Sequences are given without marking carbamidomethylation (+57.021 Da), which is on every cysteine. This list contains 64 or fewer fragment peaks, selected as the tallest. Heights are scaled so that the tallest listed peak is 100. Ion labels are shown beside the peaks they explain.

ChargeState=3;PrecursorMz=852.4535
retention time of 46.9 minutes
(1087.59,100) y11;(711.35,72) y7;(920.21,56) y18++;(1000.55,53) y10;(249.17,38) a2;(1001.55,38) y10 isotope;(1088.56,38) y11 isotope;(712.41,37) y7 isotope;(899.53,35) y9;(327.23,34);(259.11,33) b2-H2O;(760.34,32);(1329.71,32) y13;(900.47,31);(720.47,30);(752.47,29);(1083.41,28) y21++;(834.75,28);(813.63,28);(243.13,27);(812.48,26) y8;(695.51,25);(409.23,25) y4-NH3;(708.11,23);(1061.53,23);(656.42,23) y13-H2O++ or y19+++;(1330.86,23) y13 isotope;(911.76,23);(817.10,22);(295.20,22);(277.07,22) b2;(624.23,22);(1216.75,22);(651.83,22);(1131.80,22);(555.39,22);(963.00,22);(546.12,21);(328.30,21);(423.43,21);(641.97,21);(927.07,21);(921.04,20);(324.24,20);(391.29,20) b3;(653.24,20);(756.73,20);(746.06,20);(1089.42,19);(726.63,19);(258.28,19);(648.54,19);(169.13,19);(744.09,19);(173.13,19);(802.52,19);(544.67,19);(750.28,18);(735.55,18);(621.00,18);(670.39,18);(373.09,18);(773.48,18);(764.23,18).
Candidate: EFNPTKPLLSVNKSTSTPTSPGPR
Estimated confidence: 0.90
Other possibilities: none found
Mods: none
Chemical formula: C112H183N31O37
Bond coverage: 9 of 23
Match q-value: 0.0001
Taxon: Mus musculus
Order not shown by the fragments: E1-F2, P4-K6, P7-V11, N12-K13, P18-R24

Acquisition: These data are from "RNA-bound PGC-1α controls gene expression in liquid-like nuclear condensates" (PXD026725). Species sampled: Mus musculus. Proteins were proteolysed with trypsin. The fragment scans are low resolution (about ±0.5 m/z).